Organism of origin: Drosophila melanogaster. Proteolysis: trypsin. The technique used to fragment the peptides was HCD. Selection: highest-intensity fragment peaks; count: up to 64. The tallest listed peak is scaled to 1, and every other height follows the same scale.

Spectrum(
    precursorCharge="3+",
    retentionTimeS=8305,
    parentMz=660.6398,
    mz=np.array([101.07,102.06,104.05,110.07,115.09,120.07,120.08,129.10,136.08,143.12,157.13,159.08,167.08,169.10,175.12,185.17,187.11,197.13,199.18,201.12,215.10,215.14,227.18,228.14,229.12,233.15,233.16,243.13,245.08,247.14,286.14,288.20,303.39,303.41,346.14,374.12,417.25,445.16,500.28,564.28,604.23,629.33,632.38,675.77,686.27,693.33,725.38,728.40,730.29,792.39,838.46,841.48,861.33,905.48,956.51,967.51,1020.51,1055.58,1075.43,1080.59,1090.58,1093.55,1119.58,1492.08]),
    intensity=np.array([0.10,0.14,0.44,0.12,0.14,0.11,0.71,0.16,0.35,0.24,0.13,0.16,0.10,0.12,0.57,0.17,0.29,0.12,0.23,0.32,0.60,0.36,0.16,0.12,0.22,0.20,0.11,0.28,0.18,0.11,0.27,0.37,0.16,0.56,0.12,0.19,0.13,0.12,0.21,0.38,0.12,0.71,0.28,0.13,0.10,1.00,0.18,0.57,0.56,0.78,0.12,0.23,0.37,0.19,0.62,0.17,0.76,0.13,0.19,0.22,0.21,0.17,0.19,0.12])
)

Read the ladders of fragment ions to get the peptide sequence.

Charge 3+ and m/z 660.6398 put the neutral mass of the precursor at 1978.898 Da.

y ions, from the C-terminus, starting at water plus a proton (19.018):
y1 175.12: +156.10 = R
y2 288.20: +113.08 = L/I
y3 417.25: +129.05 = E
y4 564.28: +147.03 = M(+15.99)
y5 693.33: +129.05 = E
y6 792.39: +99.06 = V
y7 905.48: +113.09 = L/I
y8 1020.51: +115.03 = D
y9 1119.58: +99.07 = V
Remaining mass between the last y ion and MH+: 860.32 = a gap (residues unknown)

b ladder from the N-terminus, baseline proton = 1.007:
b2 215.10: +214.09 = a gap that may be D + V (this step gives no order)
b3 286.14: +71.04 = A
b? 730.29: +444.15 = a gap (residues unknown)
b? 861.33: +131.04 = M
b? 1075.43: +214.10 = a gap that may be D + V (this step gives no order)

These singly charged ions give only part of the sequence: [214.09 Da]A[444.15 Da]MVDLVEM[Oxidation]ELR. L stands for leucine or isoleucine, which have the same mass.

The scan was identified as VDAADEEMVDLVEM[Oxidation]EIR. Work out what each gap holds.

214.09: VD, 214.095 by calculation
444.15: ADEE, 444.149 by calculation
Whole peptide: calculated 1978.886 Da, measured 1978.898.

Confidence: 99%
What each peak is:
ion	m/z
imm. E	102.06
imm. M	104.05
y(1)	175.12
a(2)	187.11
internal-DL-CO	201.12
b(2)	215.10
internal-EI-CO	215.14
internal-DL	229.12
internal-EI	243.13
internal-DE	245.08
b(3)	286.14
y(2)	288.20
internal-MVD	346.14
internal-DEE	374.12
y(3)	417.25
internal-ADEE	445.16
y(4)-CH4SO	500.28
y(4)	564.28
y(5)-CH4SO	629.33
y(5)	693.33
y(6)-CH4SO	728.40
b(7)	730.29
y(6)	792.39
y(7)-CH4SO	841.48
b(8)	861.33
y(7)	905.48
y(8)-CH4SO	956.51
y(8)	1020.51
y(9)-CH4SO	1055.58
b(10)	1075.43
y(9)	1119.58